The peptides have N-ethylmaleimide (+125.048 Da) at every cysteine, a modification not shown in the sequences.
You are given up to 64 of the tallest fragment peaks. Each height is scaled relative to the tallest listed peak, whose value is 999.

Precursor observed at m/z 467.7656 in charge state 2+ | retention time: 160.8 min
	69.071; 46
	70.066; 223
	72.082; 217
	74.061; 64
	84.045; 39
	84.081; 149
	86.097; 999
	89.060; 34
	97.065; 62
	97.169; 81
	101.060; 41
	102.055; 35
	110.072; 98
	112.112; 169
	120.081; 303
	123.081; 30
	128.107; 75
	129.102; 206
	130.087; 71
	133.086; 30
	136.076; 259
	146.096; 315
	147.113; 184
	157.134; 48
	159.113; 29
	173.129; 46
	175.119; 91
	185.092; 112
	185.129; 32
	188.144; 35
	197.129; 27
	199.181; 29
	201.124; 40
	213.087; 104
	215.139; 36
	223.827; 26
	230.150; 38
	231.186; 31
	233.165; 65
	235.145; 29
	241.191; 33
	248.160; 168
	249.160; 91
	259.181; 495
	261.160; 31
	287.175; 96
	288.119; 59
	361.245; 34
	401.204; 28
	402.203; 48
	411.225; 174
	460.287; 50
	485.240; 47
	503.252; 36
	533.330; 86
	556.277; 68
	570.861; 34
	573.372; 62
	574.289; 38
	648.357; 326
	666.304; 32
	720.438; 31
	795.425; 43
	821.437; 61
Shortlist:
  [+26.0157]-IFDTALTK (0.90)
Modified residues: an acetaldehyde adduct on the N-terminus
Calculated monoisotopic mass: 933.5171 Da
Explained intensity: 58%
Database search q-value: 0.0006
Precursor neutral mass: 933.517 Da
Order taken from the database: none
Interpreted peaks: 147.113: y1 | 248.160: y2 | 361.245: y3 | 533.330: y5 | 648.357: y6 | 795.425: y7 | 287.175: b2 | 402.203: b3 | 503.252: b4 | 574.289: b5 | 129.102: y1-H2O | 130.087: y1-NH3 | 230.150: y2-H2O | 485.240: b4-H2O | 556.277: b5-H2O | 112.112: a1 | 259.181: a2 | 157.134: internal AL-CO | 185.129: internal AL | 197.129: internal LT-H2O | 215.139: internal LT | 288.119: internal DTA | 401.204: internal DTAL | 74.061: immonium T | 84.081: immonium K-NH3 | 86.097: immonium L/I | 120.081: immonium F

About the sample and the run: Sample species: Drosophila melanogaster. Digestion was done with trypsin. Which instrument and fragmentation? Q Exactive Plus and HCD.